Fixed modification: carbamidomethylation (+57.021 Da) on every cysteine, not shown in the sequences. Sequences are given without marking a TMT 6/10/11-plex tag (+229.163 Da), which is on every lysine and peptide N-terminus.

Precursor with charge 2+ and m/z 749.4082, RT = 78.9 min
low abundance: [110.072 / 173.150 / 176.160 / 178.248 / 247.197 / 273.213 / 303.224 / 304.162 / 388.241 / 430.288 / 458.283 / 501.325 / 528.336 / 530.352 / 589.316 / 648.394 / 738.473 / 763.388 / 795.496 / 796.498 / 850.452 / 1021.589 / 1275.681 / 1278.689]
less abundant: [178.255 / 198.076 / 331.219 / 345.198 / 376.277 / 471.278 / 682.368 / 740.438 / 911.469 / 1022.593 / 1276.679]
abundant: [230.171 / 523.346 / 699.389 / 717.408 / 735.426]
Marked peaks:
y1+: 376.277
y2+: 523.346
y4+: 735.426
y5+: 850.452
b1+: 331.219
b2+: 388.241
b5+: 763.388
b3-CH4SO+: 471.278
b5-CH4SO+: 699.389
b7-CH4SO+: 911.469
a1+: 303.224
parent-CH4SO++: 717.408
tag ion: 230.171
Peptide: TGM(ox)LDPDFK - very strong, 98%
Mods: oxidation on M3
Intensity explained: 61%
Cleavages seen: 6 of 8
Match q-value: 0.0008
Organism: Desulfitobacterium hafniense
Measured neutral mass: 1496.802 Da
Termini: one end was not made by the enzyme
Stretches of unproven order: M3-L4, P6-D7

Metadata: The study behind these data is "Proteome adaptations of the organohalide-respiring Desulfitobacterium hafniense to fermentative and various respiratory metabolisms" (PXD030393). Taxon: Desulfitobacterium hafniense DCB-2. Conditions of this sample: strain: DCB-2; material: cells; extract: OFF-Gel peptide fraction; fraction: 01. The proteins underwent trypsin digestion. Spectra were recorded on Orbitrap Fusion Lumos using HCD fragmentation.